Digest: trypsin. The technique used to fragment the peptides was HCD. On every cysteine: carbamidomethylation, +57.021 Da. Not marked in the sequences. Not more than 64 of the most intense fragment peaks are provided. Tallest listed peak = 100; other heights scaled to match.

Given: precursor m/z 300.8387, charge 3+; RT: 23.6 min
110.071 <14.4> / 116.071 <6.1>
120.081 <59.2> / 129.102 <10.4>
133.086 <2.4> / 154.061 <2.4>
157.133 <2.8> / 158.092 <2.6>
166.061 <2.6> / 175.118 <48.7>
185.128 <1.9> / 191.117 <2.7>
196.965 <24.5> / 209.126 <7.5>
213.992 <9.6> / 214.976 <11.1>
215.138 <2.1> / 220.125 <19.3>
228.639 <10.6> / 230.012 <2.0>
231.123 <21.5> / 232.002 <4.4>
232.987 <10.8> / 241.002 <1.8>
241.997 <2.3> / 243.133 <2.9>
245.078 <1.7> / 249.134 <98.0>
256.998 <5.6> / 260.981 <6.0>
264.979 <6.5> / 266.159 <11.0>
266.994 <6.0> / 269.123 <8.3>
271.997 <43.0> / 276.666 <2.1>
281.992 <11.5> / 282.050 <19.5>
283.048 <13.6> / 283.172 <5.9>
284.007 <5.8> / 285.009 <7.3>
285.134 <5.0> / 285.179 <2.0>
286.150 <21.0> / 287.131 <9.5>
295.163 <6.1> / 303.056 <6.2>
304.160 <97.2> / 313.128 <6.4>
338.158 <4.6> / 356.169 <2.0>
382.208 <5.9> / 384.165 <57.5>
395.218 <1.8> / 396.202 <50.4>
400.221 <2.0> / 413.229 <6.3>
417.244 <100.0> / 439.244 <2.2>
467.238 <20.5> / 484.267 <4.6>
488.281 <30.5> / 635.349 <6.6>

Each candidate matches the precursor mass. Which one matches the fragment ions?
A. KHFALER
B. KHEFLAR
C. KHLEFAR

(A)
Counting the matched b and y ions gives 9 for A, 3 for B and 3 for C.

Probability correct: 0.98
Assignments:
417.244  y3
249.134  b2-NH3
304.160  y2
120.081  immonium F
396.202  b3-NH3
175.118  y1
488.281  y4
286.150  y2-H2O
467.238  b4-NH3
110.071  immonium H
266.159  b2
287.131  y2-NH3
209.126  y3²⁺
635.349  y5
413.229  b3
295.163  prec-NH3³⁺
285.134  int. HF
484.267  b4
243.133  int. LE
157.133  int. AL-CO
158.092  y1-NH3
215.138  int. LE-CO
356.169  int. HFA
400.221  y3-NH3
185.128  int. AL
395.218  b3-H2O